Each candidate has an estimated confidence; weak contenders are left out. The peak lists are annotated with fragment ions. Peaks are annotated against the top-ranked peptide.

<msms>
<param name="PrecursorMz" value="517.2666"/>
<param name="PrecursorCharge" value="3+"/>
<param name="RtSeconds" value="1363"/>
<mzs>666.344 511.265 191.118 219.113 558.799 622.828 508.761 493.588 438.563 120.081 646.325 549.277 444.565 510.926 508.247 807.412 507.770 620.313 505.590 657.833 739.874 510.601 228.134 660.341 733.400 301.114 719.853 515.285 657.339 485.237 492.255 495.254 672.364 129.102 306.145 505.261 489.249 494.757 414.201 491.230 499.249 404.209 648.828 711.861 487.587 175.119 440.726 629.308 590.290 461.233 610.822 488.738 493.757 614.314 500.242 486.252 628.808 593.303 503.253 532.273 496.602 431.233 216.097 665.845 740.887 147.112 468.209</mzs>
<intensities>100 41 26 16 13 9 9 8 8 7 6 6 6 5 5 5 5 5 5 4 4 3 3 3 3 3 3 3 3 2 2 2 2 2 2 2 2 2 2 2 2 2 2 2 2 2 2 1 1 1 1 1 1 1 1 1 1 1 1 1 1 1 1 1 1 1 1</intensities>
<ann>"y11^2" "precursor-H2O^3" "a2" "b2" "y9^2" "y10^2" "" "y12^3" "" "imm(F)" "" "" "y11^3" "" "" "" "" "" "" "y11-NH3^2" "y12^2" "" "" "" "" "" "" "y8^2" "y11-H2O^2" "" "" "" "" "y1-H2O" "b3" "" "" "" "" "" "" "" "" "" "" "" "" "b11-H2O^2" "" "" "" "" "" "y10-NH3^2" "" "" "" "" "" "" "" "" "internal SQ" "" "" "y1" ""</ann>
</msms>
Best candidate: AFSQSSNFLRHQK
Posterior probability: 0.99
Modified residues: none; Chemical formula: C68H104N22O20; Calculated monoisotopic mass: 1548.7797 Da; Precursor mass error: -1.1 ppm; Precursor neutral mass: 1548.778 Da

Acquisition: Sample details: run type: standard. Fragmentation = HCD. Material: synthetic peptides.